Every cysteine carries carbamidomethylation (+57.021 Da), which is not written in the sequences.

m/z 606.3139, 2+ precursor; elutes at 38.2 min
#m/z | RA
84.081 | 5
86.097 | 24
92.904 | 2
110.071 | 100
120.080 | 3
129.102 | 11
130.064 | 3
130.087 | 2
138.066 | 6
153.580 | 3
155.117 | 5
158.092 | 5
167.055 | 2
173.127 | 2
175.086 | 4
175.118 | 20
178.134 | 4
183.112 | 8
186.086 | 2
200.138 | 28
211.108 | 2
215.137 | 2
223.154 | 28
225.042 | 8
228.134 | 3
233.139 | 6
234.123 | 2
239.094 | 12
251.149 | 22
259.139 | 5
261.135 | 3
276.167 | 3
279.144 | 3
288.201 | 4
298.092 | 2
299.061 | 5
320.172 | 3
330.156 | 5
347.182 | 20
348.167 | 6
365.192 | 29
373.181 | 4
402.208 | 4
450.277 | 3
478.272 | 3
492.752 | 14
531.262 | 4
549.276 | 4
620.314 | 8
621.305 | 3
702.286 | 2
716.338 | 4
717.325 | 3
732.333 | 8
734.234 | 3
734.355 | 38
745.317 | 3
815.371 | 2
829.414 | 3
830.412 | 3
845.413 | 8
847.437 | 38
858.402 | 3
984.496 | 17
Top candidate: NLHINAW[Oxidation]ATR
Assignment confidence: 0.75
Observed mass: 1210.613 Da
Labelled peaks: imm. L/I = 86.097, imm. H = 110.071, y_1-NH3 = 158.092, y_1 = 175.118, internal-NA = 186.086, a_2 = 200.138, b_2-NH3 = 211.108, internal-LH-CO = 223.154, b_2 = 228.134, internal-LH = 251.149, y_2-NH3 = 259.139, y_2 = 276.167, b_3-H2O = 347.182, b_3-NH3 = 348.167, b_3 = 365.192, a_4 = 450.277, b_4 = 478.272, y_8^2 = 492.752, y_4-H2O = 531.262, y_4 = 549.276, y_5 = 620.314, y_6-H2O = 716.338, y_6-NH3 = 717.325, y_6 = 734.355, y_7-NH3 = 830.412, y_7 = 847.437, y_8 = 984.496

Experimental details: Organism(s): Nitrospira moscoviensis. Sample conditions: run type: fraction series; strain: M-1; genome: NZ_CP011801.1; material: cells; medium: NOB mineral salts medium with nitrite; setting: membrane bioreactor, steady state; extract: soluble protein fraction, high pH reversed-phase fractionated; fraction: high pH fraction 6. The proteins had been digested by trypsin. Source instrument: Q Exactive.